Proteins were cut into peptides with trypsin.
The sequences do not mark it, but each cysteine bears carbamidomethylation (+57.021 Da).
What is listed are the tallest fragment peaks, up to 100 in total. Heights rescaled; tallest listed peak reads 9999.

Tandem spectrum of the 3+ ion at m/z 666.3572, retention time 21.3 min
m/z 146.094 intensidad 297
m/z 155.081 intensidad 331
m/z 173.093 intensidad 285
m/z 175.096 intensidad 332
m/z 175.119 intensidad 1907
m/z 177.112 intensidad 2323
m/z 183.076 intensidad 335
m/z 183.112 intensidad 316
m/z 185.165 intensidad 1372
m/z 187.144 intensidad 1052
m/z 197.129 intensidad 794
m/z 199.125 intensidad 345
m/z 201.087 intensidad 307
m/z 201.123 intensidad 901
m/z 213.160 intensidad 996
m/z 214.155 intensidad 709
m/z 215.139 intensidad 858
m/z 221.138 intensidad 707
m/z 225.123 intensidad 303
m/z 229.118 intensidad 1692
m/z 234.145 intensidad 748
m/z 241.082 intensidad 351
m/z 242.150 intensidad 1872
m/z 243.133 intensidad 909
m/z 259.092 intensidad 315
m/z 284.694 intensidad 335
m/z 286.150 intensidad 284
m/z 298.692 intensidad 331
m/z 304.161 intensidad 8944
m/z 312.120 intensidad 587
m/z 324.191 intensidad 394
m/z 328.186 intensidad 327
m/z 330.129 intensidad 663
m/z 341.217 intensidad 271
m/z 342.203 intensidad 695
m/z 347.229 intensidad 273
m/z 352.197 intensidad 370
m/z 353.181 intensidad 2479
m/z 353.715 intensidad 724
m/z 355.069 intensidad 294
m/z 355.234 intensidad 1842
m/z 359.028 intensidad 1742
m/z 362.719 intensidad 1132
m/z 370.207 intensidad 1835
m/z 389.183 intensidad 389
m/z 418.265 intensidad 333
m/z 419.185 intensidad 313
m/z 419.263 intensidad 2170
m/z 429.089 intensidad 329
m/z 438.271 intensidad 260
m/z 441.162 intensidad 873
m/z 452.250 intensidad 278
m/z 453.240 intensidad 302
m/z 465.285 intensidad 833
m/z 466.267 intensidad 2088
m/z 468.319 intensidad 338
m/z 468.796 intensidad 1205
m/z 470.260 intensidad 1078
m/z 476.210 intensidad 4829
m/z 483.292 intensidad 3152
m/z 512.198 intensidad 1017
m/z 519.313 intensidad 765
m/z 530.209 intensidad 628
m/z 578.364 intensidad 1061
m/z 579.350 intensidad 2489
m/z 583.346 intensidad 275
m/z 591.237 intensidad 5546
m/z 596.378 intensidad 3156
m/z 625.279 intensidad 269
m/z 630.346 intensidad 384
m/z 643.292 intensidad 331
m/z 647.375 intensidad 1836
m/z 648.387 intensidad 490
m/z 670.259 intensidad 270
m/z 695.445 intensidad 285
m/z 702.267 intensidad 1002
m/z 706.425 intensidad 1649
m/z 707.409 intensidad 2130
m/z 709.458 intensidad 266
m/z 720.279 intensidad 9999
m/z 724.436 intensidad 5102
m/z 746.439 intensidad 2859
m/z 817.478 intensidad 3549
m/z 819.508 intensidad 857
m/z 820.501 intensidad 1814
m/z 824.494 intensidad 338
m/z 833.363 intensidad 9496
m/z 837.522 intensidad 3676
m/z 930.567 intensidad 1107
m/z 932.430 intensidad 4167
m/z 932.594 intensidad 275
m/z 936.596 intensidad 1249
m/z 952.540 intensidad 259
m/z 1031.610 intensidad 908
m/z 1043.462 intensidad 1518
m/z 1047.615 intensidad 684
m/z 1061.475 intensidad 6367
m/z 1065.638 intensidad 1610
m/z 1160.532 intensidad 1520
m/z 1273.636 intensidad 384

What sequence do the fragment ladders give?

With m/z 666.3572 and charge 3+, the precursor has a neutral mass of 1996.050 Da.

y series | from C-terminus | start H2O + H+ (19.018):
y1 175.119: +156.101 = R
y2 304.161: +129.042 = E
y3 419.185: +115.024 = D
y4 476.210: +57.025 = G
y5 591.237: +115.027 = D
y6 720.279: +129.042 = E
y7 833.363: +113.084 = L/I
y8 932.430: +99.067 = V
y9 1061.475: +129.045 = E
y10 1160.532: +99.057 = V
Delta mass, final y ion to intact peptide (MH+): 836.53 = unidentified residues

Reading the b ions from the N-terminus, with a proton (1.007) as the start:
b2 242.150: +241.143 = possibly L/I + Q (order not shown)
b3 370.207: +128.057 = Q
b4 483.292: +113.085 = L/I
b5 596.378: +113.086 = L/I
b6 724.436: +128.058 = Q
b7 837.522: +113.086 = L/I
b8 936.596: +99.074 = V
b9 1065.638: +129.042 = E

Reading, N- to C-terminus: <gap 241.143>QLLQLVEVLEDGDER (unresolved stretches are given as masses). Mass does not tell L from I, so L stands for either.

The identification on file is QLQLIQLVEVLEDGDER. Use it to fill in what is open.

QL weighs 241.143, for the gap of 241.143.
The whole peptide comes to 1996.048 Da, against 1996.050 measured.

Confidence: 99%
Peaks accounted for:
- 175.119: y1
- 185.165: int LV-CO
- 201.123: int VE-CO
- 213.160: int LV
- 214.155: a2
- 215.139: int LE-CO
- 225.123: b2-NH3
- 229.118: int VE
- 242.150: b2
- 243.133: int LE
- 286.150: y2-H2O
- 304.161: y2
- 324.191: int LVE-H2O
- 328.186: int VEV
- 341.217: int QLV
- 342.203: int LVE
- 352.197: b3-H2O
- 353.181: b3-NH3
- 355.234: int LQL
- 370.207: b3
- 419.185: y3
- 465.285: b4-H2O
- 466.267: b4-NH3
- 468.319: int LQLI
- 470.260: int QLVE
- 476.210: y4
- 483.292: b4
- 578.364: b5-H2O
- 579.350: b5-NH3
- 591.237: y5
- 596.378: b5
- 702.267: y6-H2O
- 706.425: b6-H2O
- 707.409: b6-NH3
- 720.279: y6
- 724.436: b6
- 819.508: b7-H2O
- 833.363: y7
- 837.522: b7
- 932.430: y8
- 936.596: b8
- 1043.462: y9-H2O
- 1047.615: b9-H2O
- 1061.475: y9
- 1065.638: b9
- 1160.532: y10
- 1273.636: y11